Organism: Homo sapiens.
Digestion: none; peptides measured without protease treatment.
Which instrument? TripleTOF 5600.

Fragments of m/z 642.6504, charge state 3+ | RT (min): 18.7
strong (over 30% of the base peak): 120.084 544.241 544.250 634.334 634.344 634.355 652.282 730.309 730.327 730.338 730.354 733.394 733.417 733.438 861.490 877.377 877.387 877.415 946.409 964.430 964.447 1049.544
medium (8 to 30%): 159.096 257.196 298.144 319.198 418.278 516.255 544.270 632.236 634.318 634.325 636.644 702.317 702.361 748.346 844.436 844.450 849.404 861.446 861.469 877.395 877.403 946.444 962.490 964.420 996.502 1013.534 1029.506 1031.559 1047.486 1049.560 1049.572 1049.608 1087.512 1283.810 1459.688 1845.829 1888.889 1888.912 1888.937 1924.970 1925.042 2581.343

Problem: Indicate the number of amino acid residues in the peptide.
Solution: A total of 17 residues.

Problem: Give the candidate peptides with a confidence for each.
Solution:
* RGENSWFSTQVDTVATK: 0.99

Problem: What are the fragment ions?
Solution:
y3+ 319.198
a5+ 516.255
b5+ 544.250
y6+ 634.344
parent-H2O+++ 636.644
b6+ 730.327
y7+ 733.417
y8-NH3+ 844.436
a7+ 849.404
y8+ 861.469
b7+ 877.395
b8-H2O+ 946.409
b8+ 964.430
y10-H2O+ 1031.559
b9-H2O+ 1047.486
y10+ 1049.544

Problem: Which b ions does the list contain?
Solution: b5, b6, b7 and b8.

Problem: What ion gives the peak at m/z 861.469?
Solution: The ion at m/z 861.469 is y8+, corresponding to the last 8 residues (QVDTVATK), charge 1+.

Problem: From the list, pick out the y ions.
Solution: y3, y6, y7, y8 and y10.

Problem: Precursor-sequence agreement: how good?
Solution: The m/z should be 642.6499 in theory, so the error is +0.8 ppm.